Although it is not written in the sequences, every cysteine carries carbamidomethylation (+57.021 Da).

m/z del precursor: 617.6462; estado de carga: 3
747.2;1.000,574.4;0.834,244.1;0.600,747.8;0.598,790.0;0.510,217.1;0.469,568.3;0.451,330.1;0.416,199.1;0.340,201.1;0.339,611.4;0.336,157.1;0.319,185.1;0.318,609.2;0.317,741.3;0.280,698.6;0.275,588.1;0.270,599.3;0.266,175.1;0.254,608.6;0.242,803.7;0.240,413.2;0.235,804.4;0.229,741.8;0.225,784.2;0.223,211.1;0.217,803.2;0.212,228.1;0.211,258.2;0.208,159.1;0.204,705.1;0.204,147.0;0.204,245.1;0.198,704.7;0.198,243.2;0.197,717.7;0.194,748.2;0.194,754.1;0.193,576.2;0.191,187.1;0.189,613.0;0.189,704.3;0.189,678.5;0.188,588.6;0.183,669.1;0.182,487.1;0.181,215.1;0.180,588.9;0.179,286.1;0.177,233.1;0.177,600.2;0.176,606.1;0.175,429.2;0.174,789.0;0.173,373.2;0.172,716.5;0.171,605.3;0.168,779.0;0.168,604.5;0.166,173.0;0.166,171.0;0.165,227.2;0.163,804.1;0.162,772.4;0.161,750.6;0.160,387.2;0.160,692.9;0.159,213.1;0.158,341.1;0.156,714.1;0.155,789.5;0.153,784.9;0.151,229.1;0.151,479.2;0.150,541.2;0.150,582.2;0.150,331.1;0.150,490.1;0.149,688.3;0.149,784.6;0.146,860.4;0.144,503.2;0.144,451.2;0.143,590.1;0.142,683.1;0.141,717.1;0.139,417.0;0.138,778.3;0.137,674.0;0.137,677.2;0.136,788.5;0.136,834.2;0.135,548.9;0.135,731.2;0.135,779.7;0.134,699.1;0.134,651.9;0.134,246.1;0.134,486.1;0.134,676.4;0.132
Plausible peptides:
  SPSATGQSSFRSTALPEK, strong, 95%
Modifications: none
Theoretical neutral mass: 1849.9170 Da
Error: -0.1 ppm
Share of listed intensity explained: 12%
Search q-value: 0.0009
Protein: Microtubule-associated serine/threonine-protein kinase 4 (MAST4, O15021)
Residues: 2440-2457
Taxon: Homo sapiens
Stretches of unproven order: S1-P2, S3-S8, F10-L15
Assignments: {"y1": 147.0, "a2": 157.1, "b2": 185.1, "a3": 244.1, "y3": 373.2, "y10^2+": 568.3, "b16^2+": 788.5, "b9": 803.2, "y16^2+": 834.2}

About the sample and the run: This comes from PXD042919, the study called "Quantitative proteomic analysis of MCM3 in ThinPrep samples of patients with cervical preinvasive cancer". Derived from Homo sapiens. Pilot clinical proteomics study testing whether proteins measured in residual ThinPrep cervical cytology samples (notably MCM3 and EVPL) can discriminate women with no lesion (NILM), ASC-US and low-grade lesion or worse (≥LSIL). These runs are the label-free DDA shotgun analyses of individual patient ThinPrep samples, measured in monthly batches on two Orbitrap instruments; targeted PRM was used for quantification. Recorded for this sample: material: cervical cytology cells (ThinPrep liquid-based sample); method: Orbitrap Fusion Lumos, DDA. Proteolysis was carried out with trypsin. Low-resolution MS/MS; allow 0.5 m/z on fragment masses.